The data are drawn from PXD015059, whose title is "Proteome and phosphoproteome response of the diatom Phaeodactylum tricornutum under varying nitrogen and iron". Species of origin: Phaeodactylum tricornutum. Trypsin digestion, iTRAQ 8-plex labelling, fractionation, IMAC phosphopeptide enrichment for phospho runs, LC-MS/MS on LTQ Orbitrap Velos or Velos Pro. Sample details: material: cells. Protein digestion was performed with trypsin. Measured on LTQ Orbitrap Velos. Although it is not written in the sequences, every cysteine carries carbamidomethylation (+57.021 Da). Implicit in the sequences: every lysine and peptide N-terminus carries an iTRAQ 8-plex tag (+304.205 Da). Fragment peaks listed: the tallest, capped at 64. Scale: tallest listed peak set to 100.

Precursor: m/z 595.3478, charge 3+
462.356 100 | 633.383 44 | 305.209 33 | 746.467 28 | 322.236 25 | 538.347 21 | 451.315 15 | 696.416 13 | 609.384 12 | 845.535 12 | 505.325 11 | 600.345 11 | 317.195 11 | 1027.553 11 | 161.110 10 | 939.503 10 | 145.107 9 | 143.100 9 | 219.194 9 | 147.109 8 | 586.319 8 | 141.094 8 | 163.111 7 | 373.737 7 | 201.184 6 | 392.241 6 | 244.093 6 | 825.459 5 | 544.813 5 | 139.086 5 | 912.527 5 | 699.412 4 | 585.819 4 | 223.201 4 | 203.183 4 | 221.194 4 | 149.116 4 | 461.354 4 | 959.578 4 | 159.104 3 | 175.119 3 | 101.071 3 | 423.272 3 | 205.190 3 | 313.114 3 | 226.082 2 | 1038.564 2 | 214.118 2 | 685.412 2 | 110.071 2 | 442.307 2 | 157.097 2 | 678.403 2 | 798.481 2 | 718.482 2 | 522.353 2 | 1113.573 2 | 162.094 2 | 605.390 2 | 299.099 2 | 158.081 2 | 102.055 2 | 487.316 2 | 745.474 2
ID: SIQIVNESASK - 99%
PTMs: only the fixed ones
Error: -4.8 ppm
Intensity explained: 40%
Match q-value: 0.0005
Species: Phaeodactylum tricornutum
Order not shown by the fragments: none
What each peak is:
- y1, 451.315
- y2, 538.347
- y3, 609.384
- y4, 696.416
- y5, 825.459
- y6, 939.503
- y7, 1038.564
- b1, 392.241
- b2, 505.325
- b3, 633.383
- b4, 746.467
- b5, 845.535
- b6, 959.578
- y4-H2O, 678.403
- b2-H2O, 487.316
- a3, 605.390
- immonium Q, 101.071
- immonium E, 102.055
- cleaved tag, 305.209